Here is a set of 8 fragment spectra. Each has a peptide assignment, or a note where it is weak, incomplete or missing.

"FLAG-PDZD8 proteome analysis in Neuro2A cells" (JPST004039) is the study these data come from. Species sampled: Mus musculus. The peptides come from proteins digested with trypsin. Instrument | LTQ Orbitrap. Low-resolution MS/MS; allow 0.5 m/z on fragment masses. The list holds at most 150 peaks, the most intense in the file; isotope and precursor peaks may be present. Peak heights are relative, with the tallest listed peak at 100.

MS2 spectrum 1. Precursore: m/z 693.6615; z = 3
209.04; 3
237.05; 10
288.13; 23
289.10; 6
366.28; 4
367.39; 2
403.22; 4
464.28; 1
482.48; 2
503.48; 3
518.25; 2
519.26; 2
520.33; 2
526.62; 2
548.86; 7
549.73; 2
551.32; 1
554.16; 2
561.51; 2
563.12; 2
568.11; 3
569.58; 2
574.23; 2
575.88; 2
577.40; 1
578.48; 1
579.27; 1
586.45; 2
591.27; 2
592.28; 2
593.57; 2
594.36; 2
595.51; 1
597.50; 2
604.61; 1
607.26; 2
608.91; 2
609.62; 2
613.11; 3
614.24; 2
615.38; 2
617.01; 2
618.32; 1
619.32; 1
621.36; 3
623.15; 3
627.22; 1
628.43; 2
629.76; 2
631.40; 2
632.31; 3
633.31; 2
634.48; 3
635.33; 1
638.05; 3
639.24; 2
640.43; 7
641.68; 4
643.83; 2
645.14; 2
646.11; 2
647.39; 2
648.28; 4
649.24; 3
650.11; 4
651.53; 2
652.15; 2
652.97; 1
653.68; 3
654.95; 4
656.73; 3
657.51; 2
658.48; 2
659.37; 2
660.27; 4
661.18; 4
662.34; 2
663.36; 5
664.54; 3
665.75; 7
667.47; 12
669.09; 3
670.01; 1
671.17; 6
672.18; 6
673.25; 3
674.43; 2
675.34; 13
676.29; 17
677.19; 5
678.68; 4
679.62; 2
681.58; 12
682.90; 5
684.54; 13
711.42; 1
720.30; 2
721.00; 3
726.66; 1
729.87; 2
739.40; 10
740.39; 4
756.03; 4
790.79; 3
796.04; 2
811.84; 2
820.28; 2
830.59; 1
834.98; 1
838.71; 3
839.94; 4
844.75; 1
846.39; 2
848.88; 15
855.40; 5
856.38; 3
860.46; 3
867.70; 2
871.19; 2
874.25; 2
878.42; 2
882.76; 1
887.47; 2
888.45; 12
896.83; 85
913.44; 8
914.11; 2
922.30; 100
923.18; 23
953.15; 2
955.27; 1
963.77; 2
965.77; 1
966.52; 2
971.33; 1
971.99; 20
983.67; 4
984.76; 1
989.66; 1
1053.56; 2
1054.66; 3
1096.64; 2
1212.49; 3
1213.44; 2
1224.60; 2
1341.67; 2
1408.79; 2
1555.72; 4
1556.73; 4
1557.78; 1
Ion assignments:
* 288.13 = y_2 +IR
* 403.22 = y_3 +D
* 681.58 = y_5 +YD
* 855.40 = y_6 +C(pam)
* 1212.49 = y_9 +NDQ
* 756.03 = y_12 2+ +AVK
* 848.88 = y_14 2+ +GQ
* 922.30 = y_15 2+ +F
* 237.05 = b_2 +HV
* 640.43 = b_6
* 739.40 = b_7 +V
* 867.70 = b_8 +K
* 548.86 = b_10 2+ +ND
* 896.83 = b_15 2+
* 663.36 = y_5-H2O
* 664.54 = y_5-H2O isotope
* 740.39 = b_7 isotope
* 856.38 = y_6 isotope
* 1213.44 = y_9 isotope
Shortlist:
1. HVFGQAVKNDQC(pam)YDDIR: highly likely, 90%
Theoretical neutral mass: 2077.9640 Da; Precursor mass error: -0.6 ppm; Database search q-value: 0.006; Taxon: Mus musculus

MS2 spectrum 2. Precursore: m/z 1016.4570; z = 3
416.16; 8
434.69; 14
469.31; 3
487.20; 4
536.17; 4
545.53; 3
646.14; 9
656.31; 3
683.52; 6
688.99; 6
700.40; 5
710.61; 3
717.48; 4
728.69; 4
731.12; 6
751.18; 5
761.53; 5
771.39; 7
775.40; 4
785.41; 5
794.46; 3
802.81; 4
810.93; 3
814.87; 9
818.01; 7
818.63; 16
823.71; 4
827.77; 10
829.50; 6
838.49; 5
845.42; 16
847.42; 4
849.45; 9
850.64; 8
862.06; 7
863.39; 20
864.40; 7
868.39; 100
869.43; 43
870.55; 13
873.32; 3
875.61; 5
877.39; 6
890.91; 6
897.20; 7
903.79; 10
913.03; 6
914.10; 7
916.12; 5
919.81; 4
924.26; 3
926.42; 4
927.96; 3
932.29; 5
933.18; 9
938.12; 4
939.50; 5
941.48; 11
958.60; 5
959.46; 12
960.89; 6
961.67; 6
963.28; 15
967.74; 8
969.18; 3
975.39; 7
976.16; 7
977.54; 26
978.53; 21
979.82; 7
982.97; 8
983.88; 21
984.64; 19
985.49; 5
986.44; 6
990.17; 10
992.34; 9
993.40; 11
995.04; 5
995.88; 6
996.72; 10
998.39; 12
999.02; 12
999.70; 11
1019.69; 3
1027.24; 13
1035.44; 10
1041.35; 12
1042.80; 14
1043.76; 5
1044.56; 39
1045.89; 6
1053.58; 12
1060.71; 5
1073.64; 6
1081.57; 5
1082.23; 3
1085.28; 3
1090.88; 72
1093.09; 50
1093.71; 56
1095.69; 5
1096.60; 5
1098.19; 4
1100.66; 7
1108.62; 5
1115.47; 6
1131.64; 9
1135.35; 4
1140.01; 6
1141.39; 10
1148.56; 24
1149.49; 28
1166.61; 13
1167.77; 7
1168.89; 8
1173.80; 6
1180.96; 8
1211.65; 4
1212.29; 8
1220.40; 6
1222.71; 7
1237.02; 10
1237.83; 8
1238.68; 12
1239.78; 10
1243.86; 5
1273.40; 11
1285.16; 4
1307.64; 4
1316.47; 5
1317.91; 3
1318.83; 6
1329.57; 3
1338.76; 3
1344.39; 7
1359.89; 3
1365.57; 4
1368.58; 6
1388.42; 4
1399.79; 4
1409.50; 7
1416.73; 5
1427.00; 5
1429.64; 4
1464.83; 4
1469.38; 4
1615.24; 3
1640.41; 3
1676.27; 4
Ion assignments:
* 416.16 = y_4
* 771.39 = y_7 +PEE
* 868.39 = y_8 +P
* 434.69 = y_8 2+
* 996.72 = y_9 +Q
* 1095.69 = y_10 +V
* 1166.61 = y_11 +A
* 1464.83 = y_14 +KVA
* 818.63 = y_17 2+ +GGG
* 1044.56 = y_21 2+
* 1093.09 = y_22 2+ +P
* 814.87 = y_24 3+ +EQ
* 863.39 = b_8
* 941.48 = b_19 2+
* 1090.88 = b_22 2+ +AVQ
* 1149.49 = y_11-NH3
* 845.42 = b_8-H2O
* 927.96 = b_20-H3PO4 2+
* 983.88 = precursor-H3PO4 3+
* 864.40 = b_8 isotope
* 869.43 = y_8 isotope
* 1167.77 = y_11 isotope
Shortlist:
1. SQSSDTEQPS(ph)PTSGGGKVAAVQPPEEGPSR: more likely than not, 80%
2. SQSSDTEQPSPTS(ph)GGGKVAAVQPPEEGPSR: less likely, 5%
3. something unlisted: less likely, 15%
The peaks do not settle the modification site.
Taxon: Mus musculus

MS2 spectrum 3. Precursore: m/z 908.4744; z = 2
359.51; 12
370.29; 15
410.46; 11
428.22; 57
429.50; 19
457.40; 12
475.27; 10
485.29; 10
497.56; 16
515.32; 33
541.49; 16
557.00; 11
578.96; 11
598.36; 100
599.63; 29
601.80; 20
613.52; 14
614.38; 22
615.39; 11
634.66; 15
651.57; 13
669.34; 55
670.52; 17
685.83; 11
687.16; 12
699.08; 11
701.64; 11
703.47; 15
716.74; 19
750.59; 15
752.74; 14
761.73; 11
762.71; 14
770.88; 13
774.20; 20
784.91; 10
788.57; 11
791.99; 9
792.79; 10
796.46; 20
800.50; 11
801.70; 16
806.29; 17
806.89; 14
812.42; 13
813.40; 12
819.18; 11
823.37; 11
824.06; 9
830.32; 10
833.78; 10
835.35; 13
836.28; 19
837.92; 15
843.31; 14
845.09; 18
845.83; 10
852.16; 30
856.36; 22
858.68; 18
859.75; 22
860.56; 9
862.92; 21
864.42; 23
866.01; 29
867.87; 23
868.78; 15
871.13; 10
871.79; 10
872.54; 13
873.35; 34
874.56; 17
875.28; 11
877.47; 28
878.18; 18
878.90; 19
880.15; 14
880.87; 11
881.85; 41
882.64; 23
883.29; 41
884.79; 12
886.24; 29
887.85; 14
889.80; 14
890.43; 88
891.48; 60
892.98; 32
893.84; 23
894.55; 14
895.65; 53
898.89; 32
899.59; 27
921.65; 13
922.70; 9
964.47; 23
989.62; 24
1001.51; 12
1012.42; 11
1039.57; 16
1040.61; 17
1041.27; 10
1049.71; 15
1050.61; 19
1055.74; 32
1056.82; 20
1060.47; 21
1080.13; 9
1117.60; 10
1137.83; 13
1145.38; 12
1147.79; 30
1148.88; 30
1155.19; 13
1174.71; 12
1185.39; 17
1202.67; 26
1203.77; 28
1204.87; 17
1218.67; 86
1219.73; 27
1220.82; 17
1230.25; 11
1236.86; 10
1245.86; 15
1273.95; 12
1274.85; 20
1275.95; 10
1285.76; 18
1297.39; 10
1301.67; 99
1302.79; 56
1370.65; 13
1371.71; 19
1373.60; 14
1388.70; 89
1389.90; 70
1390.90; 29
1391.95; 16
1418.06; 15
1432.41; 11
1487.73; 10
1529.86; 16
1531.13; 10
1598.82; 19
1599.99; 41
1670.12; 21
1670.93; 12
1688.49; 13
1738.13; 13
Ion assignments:
* 428.22 = y_4
* 515.32 = y_5 +S
* 614.38 = y_6 +V
* 921.65 = y_8 +C(cam)F
* 1050.61 = y_9 +E
* 1147.79 = y_10 +P
* 1218.67 = y_11 +A
* 598.36 = b_5
* 669.34 = b_6 +A
* 1202.67 = b_10
* 1301.67 = b_11 +V
* 1388.70 = b_12 +S
* 1598.82 = b_14 +PL
* 877.47 = b_8-H2O
* 1370.65 = b_12-H2O
* 1371.71 = b_12-NH3
* 899.59 = precursor-H2O 2+
* 615.39 = y_6 isotope
* 670.52 = b_6 isotope
* 922.70 = y_8 isotope
* 1219.73 = y_11 isotope
* 1302.79 = b_11 isotope
Shortlist:
1. (cam)-LVRGDAPEC(cam)FVSPLAK: about even, 55%
2. LVRGD(cam)APEC(cam)FVSPLAK: less likely, 5%
3. something unlisted: about even, 40%
The peaks do not settle the modification site.

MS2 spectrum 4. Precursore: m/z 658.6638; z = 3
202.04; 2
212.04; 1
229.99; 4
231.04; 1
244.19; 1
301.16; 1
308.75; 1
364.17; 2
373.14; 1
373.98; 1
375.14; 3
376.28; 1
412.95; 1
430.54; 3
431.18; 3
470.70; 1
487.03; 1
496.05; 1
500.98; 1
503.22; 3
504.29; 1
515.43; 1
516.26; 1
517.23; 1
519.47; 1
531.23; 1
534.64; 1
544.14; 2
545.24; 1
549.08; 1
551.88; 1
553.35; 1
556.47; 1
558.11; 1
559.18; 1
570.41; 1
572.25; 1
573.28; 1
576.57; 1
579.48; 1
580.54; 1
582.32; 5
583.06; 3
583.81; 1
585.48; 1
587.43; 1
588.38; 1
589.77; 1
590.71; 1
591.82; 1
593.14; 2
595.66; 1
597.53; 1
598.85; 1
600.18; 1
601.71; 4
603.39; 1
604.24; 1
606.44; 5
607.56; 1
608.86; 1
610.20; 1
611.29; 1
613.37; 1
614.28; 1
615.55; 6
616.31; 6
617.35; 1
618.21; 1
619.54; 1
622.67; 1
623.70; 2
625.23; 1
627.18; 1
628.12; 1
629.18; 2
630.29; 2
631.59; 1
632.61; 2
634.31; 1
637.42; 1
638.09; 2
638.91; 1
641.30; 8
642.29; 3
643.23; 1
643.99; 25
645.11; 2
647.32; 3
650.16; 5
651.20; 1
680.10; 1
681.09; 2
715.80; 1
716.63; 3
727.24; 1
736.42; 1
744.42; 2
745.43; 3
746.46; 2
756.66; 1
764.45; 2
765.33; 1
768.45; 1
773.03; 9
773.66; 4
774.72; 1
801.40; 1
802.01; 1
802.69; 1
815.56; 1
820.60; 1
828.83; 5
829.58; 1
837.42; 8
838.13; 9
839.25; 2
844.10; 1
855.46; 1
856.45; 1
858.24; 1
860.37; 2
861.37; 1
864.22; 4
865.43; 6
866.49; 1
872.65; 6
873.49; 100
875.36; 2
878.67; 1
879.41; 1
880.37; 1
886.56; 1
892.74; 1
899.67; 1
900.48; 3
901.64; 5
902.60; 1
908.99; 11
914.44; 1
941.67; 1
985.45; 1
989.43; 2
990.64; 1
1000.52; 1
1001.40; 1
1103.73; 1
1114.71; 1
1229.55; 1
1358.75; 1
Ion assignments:
* 375.14 = y_3 +AER
* 503.22 = y_4 +K
* 745.43 = y_6 +EL
* 860.37 = y_7 +D
* 989.43 = y_8 +E
* 773.03 = y_13 2+
* 837.42 = y_14 2+ +E
* 229.99 = b_2 +(cam)-TA
* 900.48 = b_16 2+
* 202.04 = a_2
* 504.29 = y_4 isotope
* 746.46 = y_6 isotope
* 861.37 = y_7 isotope
Shortlist:
1. (cam)-TAAENAEKIEDELKAER: more likely than not, 65%
2. something unlisted: less likely, 35%

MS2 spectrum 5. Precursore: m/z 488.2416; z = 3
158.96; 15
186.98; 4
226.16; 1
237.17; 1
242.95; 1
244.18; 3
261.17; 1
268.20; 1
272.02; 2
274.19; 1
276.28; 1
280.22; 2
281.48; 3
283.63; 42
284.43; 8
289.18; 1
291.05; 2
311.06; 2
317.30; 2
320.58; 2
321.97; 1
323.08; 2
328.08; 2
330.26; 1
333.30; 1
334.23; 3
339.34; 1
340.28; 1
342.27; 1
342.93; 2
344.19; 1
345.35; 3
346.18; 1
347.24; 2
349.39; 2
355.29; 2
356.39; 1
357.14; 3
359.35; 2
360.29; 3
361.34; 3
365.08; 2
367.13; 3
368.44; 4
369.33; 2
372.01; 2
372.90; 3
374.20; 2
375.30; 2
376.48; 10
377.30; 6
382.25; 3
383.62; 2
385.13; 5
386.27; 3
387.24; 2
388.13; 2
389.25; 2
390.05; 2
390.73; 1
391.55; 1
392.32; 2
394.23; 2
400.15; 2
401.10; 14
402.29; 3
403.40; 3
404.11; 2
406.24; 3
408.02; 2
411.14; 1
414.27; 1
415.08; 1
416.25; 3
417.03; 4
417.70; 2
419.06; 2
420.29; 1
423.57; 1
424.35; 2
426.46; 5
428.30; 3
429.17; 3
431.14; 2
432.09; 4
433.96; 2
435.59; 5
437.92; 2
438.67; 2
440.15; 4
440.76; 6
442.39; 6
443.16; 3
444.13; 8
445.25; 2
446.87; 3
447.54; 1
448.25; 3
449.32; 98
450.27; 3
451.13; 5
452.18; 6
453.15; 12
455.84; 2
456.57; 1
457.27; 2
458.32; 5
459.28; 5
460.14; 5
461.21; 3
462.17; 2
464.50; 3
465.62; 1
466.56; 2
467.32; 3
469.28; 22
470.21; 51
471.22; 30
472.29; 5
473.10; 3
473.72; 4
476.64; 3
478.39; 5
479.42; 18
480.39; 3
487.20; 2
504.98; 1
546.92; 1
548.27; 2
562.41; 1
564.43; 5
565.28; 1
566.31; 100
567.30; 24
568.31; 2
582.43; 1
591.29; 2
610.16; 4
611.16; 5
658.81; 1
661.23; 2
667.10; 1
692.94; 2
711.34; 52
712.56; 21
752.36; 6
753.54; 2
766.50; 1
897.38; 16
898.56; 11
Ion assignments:
* 244.18 = y_2 +PK
* 469.28 = y_4 +PQ
* 566.31 = y_5 +P
* 283.63 = y_5 2+
* 752.36 = y_6 +W
* 376.48 = y_6 2+
* 334.23 = b_3 +HVP
* 711.34 = b_6 +DDF
* 897.38 = b_7 +W
* 449.32 = b_7 2+
* 158.96 = immonium W
* 567.30 = y_5 isotope
* 753.54 = y_6 isotope
* 898.56 = b_7 isotope
Shortlist:
1. HVPDDFWPPQPK: almost certain, 99%
Theoretical neutral mass: 1461.7041 Da; Precursor mass error: -0.8 ppm; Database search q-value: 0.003; Taxon: Mus musculus; Specificity: one end was not made by the enzyme

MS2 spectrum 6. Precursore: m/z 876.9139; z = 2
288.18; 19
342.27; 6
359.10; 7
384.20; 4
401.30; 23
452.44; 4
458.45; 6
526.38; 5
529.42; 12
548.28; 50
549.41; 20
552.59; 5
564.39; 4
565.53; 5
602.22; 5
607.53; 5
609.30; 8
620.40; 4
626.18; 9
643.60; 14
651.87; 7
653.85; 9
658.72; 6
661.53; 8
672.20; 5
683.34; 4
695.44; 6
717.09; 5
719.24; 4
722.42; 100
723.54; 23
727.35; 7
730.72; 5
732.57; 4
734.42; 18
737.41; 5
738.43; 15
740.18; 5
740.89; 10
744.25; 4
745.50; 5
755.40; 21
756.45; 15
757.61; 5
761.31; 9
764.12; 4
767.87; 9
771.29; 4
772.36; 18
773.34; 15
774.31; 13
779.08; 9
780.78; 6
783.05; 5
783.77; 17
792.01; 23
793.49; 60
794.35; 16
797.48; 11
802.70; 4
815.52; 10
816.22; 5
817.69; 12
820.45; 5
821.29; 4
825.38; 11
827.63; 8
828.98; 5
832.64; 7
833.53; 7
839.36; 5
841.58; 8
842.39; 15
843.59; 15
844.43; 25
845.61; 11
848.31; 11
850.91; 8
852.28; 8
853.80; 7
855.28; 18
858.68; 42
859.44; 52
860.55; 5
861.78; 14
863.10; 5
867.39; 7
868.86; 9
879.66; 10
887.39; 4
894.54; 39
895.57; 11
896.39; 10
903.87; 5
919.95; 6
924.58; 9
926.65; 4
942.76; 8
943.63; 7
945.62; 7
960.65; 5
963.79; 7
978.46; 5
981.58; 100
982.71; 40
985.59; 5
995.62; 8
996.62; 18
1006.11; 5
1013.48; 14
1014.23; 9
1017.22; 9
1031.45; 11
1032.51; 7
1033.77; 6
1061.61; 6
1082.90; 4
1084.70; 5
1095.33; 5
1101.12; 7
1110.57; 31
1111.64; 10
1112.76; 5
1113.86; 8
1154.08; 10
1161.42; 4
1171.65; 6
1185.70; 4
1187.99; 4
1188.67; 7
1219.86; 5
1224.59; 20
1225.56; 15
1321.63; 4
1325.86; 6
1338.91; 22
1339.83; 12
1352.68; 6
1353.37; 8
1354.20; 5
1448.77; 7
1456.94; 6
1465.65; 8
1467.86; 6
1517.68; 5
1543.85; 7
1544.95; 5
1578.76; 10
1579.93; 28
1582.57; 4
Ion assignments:
* 288.18 = y_2 +IR
* 401.30 = y_3 +L
* 548.28 = y_4 +F
* 722.42 = y_5 +C(pam)
* 793.49 = y_6 +A
* 894.54 = y_7 +T
* 981.58 = y_8 +S
* 1110.57 = y_9 +E
* 1224.59 = y_10 +N
* 734.42 = y_12 2+ +EN
* 792.01 = y_13 2+ +D
* 841.58 = y_14 2+ +V
* 772.36 = b_7
* 859.44 = b_8 +S
* 1031.45 = b_10 +TA
* 1352.68 = b_12 +C(pam)F
* 1465.65 = b_13 +L
* 1578.76 = b_14 +I
* 1321.63 = y_11-NH3
* 626.18 = b_6-NH3
* 755.40 = b_7-NH3
* 842.39 = b_8-NH3
* 1013.48 = b_10-H2O
* 549.41 = y_4 isotope
* 723.54 = y_5 isotope
* 794.35 = y_6 isotope
* 860.55 = b_8 isotope
* 895.57 = y_7 isotope
* 982.71 = y_8 isotope
* 1032.51 = b_10 isotope
* 1111.64 = y_9 isotope
* 1225.56 = y_10 isotope
Shortlist:
1. AVDENNESTAC(pam)FLIR: highly likely, 90%
Theoretical neutral mass: 1751.8148 Da; Precursor mass error: -0.9 ppm; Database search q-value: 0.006; Taxon: Mus musculus

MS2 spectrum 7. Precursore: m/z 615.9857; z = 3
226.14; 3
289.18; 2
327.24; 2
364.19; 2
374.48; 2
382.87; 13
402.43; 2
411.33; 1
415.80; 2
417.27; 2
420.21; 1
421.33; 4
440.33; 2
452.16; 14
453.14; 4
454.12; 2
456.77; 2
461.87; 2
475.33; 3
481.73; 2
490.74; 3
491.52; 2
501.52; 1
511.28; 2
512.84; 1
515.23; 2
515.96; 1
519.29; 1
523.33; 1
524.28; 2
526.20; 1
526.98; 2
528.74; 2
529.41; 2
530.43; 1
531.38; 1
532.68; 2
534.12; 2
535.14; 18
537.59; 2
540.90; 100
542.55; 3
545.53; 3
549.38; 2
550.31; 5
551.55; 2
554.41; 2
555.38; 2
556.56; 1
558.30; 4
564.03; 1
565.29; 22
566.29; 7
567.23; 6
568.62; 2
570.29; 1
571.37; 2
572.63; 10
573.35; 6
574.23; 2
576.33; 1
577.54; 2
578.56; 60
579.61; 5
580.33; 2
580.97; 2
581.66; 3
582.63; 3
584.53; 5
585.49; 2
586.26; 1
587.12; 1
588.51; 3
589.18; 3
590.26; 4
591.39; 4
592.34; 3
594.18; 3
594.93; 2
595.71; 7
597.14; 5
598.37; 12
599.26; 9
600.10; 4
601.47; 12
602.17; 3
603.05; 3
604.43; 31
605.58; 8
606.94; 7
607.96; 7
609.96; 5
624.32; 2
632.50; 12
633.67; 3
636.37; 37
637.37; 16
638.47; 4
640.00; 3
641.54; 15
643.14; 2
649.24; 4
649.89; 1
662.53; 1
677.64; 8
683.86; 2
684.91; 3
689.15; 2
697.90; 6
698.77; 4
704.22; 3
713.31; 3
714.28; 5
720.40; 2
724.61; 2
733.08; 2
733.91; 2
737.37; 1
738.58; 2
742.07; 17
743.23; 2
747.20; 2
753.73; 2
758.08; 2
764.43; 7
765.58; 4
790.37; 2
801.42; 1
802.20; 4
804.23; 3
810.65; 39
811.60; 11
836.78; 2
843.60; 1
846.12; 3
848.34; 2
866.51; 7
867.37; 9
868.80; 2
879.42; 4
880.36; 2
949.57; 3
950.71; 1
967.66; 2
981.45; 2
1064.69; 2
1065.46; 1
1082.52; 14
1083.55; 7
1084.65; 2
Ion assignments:
* 452.16 = y_3 +YNR
* 565.29 = y_4 +L
* 636.37 = y_5 +A
* 764.43 = y_6 +K
* 382.87 = y_6 2+
* 879.42 = y_7 +D
* 490.74 = y_8 2+ +T
* 810.65 = y_13 2+
* 540.90 = y_13 3+
* 867.37 = y_14 2+ +L
* 578.56 = y_14 3+
* 421.33 = b_3 +ILH(cam)
* 550.31 = b_4 +E
* 866.51 = b_7 +STQ
* 1082.52 = b_9 +TD
* 641.54 = b_11 2+ +KA
* 697.90 = b_12 2+ +L
* 632.50 = b_11-H2O 2+
* 572.63 = y_14-H2O 3+ or y_14-NH3 3+
* 453.14 = y_3 isotope
* 566.29 = y_4 isotope
* 765.58 = y_6 isotope
* 880.36 = y_7 isotope
* 1083.55 = b_9 isotope
Shortlist:
1. ILH(cam)ESTQTDKALYNR: about even, 50%
2. ILHE(cam)STQTDKALYNR: less likely, 15%
3. (cam)-ILHESTQTDKALYNR: less likely, 5%
4. something unlisted: less likely, 30%
The peaks do not settle the modification site.

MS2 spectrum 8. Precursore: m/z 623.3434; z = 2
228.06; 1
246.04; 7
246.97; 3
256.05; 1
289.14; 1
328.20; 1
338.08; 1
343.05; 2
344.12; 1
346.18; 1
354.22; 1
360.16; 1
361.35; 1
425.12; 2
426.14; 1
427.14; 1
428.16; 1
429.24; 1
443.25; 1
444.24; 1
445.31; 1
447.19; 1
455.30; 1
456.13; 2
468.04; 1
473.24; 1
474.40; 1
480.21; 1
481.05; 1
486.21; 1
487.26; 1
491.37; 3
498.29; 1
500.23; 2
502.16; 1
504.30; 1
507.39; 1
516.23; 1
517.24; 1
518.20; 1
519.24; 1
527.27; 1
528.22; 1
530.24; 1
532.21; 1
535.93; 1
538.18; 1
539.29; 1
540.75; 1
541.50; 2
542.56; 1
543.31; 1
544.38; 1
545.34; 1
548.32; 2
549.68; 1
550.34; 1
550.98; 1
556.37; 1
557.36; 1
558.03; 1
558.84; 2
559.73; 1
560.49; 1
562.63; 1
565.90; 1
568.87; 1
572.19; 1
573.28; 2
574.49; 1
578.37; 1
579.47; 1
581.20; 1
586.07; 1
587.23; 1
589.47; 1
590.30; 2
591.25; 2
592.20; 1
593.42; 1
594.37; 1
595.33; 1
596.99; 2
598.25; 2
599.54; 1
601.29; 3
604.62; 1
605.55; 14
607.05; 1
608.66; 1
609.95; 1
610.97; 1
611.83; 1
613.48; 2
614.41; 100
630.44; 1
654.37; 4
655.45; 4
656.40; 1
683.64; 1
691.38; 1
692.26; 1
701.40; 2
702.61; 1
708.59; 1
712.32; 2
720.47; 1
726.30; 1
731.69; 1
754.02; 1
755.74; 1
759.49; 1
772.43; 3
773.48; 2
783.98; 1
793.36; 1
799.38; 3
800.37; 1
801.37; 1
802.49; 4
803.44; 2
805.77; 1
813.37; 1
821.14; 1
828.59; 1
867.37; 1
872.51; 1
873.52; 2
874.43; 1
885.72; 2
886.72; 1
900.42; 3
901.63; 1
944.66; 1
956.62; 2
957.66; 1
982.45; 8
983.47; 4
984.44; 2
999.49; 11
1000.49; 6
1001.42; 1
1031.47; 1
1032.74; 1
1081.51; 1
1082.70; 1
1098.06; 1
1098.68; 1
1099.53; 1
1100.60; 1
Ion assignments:
* 246.04 = y_2 +VK
* 772.43 = y_7
* 999.49 = b_9
* 613.48 = y_5-NH3
* 982.45 = b_9-NH3
* 773.48 = y_7 isotope
* 983.47 = b_9-NH3 isotope
* 1000.49 = b_9 isotope
Shortlist:
1. QC(cam)ALAALRDVK with an M+1 precursor: almost certain, 99%
Theoretical neutral mass: 1243.6707 Da; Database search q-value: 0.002; Taxon: Mus musculus